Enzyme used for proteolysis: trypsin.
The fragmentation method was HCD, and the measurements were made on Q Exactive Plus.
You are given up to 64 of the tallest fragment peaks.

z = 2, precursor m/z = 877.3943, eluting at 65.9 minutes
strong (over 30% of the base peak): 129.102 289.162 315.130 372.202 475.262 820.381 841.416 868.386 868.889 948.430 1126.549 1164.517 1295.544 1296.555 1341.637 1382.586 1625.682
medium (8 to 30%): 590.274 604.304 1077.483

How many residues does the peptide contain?
The peptide is 16 residues long.

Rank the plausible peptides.
KGWSMSEQSEESVGGR
Estimated probability: 0.99
Also possible: none close

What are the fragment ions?
868.889 = parent-NH3^2+ | 1164.517 = y11 | 1382.586 = y13 | 820.381 = y8 | 1625.682 = y15 | 475.262 = y5 | 868.386 = parent-H2O^2+ | 372.202 = b3 | 1296.555 = y12 iso1 | 1295.544 = y12 | 948.430 = y9 | 289.162 = y3 | 1077.483 = y10 | 590.274 = b5 | 604.304 = y6

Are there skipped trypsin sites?
Count: 1. Location: after K1.

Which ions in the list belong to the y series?
y3, y5, y6, y8, y9, y10, y11, y12, y13 and y15.

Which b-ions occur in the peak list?
b3 and b5.